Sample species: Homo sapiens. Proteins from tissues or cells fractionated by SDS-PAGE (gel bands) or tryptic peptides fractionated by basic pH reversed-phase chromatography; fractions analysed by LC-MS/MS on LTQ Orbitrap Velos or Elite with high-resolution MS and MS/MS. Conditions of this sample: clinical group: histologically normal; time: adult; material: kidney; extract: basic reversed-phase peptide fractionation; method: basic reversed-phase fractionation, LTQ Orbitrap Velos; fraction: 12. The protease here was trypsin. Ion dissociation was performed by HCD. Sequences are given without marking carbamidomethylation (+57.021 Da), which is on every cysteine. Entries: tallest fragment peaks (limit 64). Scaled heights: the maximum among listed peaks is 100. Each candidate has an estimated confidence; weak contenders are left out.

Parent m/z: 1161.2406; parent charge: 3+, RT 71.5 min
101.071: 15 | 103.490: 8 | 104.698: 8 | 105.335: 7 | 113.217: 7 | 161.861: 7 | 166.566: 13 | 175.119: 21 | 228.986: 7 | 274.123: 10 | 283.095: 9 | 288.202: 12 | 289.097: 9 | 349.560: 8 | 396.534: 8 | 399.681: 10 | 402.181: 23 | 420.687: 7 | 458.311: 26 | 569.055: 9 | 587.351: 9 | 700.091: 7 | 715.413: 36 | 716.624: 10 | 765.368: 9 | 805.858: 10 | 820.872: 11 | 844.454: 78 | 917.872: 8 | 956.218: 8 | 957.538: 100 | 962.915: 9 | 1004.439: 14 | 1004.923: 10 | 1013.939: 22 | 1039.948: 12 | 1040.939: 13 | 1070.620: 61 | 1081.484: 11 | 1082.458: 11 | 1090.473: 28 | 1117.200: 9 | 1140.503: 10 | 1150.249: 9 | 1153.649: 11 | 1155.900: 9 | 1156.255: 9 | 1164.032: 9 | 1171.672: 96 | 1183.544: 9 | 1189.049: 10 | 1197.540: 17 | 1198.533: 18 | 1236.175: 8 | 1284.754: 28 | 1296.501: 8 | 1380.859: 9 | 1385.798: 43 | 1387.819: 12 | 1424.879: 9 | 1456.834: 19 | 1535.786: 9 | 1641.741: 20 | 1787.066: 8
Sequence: LCQPEGIHICDGTEAENTATLTLLEQQ[Deamidated]GLIR - 95%
Modified residues: deamidation on Q27 | Molecular formula: C146H241N41O53S2 | Monoisotopic mass: 3480.6865 Da | Matched intensity: 64% | Cleavages seen: 16 of 30 | From protein: Phosphoenolpyruvate carboxykinase [GTP], mitochondrial (PCK2, Q16822) | Taxon: Homo sapiens | Precursor neutral mass: 3480.700 Da | Order not shown by the fragments: L1-C2, P4-E14, A15-N17, G28-L29
Fragment annotation: 175.119 = y1; 288.202 = y2; 458.311 = y4; 587.351 = y5; 715.413 = y6; 844.454 = y7; 957.538 = y8; 1070.620 = y9; 1171.672 = y10; 1284.754 = y11; 1385.798 = y12; 1456.834 = y13; 274.123 = b2; 402.181 = b3; 805.858 = b14++; 962.915 = b17++; 1153.649 = y10-H2O; 1004.439 = b18-H2O++; 1004.923 = b18-NH3++; 1039.948 = b19-H2O++; 1090.473 = b20-H2O++; 1197.540 = b22-H2O++; 289.097 = internal CQ; 101.071 = imm. Q